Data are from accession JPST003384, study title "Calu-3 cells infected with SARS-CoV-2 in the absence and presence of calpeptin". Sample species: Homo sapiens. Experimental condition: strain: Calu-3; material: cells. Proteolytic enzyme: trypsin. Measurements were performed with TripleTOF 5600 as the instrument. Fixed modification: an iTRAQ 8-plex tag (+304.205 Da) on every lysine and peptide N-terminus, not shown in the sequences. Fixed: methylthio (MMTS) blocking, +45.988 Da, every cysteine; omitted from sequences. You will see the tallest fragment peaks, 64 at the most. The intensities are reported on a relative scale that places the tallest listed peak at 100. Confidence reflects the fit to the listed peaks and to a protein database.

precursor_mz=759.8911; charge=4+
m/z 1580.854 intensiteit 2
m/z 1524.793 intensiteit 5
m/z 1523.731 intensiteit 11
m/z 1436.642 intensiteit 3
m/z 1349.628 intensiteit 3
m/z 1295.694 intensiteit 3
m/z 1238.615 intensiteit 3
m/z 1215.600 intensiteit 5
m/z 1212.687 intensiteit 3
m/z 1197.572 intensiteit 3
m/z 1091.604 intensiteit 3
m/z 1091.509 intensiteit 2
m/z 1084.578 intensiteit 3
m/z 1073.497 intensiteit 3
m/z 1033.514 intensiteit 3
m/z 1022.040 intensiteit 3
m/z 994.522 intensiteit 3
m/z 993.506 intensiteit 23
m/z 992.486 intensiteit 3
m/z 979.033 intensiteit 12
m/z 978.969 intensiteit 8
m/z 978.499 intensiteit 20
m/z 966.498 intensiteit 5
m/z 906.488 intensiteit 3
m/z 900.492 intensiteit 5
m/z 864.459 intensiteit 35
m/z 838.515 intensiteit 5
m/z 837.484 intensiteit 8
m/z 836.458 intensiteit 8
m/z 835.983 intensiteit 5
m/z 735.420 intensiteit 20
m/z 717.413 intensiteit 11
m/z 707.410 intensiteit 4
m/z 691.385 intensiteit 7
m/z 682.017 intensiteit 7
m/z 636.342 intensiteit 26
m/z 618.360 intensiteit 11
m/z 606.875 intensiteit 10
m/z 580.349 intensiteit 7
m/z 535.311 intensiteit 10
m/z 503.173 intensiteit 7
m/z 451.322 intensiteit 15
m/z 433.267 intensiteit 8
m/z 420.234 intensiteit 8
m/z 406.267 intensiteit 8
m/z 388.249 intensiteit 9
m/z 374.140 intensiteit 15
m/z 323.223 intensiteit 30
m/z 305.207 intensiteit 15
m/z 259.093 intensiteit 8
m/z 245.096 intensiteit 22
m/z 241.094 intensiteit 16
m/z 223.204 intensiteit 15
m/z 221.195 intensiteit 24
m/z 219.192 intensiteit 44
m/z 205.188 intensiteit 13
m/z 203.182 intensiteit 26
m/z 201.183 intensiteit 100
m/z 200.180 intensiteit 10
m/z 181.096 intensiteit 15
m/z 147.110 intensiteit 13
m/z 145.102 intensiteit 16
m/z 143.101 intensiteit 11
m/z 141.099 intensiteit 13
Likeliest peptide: TETVEEPM[Oxidation]EEEEAAKEEK (very strong)
Modified residues: oxidation on M8
Formula: C107[13C]21H210N29[15N]3O49S
Calculated monoisotopic mass: 3035.5261 Da
Error: +3.0 ppm
Cleavages seen: 10 of 17
From protein: Endoplasmin (HSP90B1, P14625)
Neutral mass: 3035.535 Da
Peak identities:
374.140 → int EPM[Oxidation]
406.267 → b1
451.322 → y1
535.311 → b2
580.349 → y2
606.875 → y5++
636.342 → b3
682.017 → y12+++
691.385 → y3-H2O
717.413 → b4-H2O
735.420 → b4
864.459 → b5
900.492 → y10++
993.506 → b6